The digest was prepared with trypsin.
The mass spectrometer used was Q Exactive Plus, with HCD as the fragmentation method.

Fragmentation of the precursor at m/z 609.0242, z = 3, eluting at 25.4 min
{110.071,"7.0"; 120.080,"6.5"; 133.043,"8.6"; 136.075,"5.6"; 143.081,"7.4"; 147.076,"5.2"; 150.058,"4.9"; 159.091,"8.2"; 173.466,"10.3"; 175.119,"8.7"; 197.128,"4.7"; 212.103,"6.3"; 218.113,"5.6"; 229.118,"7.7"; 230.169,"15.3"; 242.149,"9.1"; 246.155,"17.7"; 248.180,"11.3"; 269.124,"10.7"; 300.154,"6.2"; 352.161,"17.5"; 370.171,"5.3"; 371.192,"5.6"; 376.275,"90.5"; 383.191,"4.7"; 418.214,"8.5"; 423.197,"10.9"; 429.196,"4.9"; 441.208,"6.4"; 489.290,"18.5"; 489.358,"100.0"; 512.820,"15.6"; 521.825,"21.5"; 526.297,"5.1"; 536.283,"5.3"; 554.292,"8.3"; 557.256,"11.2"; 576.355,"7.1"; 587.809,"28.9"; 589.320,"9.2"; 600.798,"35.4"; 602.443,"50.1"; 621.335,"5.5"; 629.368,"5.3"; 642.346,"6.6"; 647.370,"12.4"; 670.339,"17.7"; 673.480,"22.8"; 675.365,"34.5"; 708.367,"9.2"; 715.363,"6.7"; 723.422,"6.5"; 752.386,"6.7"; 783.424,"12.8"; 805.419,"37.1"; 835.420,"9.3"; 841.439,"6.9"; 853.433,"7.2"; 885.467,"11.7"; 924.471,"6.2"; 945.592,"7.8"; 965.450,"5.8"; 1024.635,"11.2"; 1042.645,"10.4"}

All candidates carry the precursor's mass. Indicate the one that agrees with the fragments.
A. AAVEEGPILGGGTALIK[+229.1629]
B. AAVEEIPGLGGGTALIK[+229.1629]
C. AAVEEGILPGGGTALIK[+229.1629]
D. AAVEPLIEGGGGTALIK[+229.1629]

Answer: C
Ion types: b and y; matched: 9 for A, 8 for B, 13 for C and 8 for D.

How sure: 0.99
Ion assignments: 143.081: b2; 212.103: PGG internal; 229.118: VE internal; 230.169: intact tag; 242.149: b3; 269.124: PGGG internal; 300.154: AVE internal; 370.171: PGGGT internal; 371.192: b4; 376.275: y1; 429.196: AVEE internal; 441.208: PGGGTA internal; 489.358: y2; 512.820: y9-H2O^2; 521.825: y9^2; 557.256: b6; 602.443: y3; 642.346: a7; 670.339: b7; 673.480: y4; 783.424: b8; 945.592: y8; 1024.635: y9-H2O; 1042.645: y9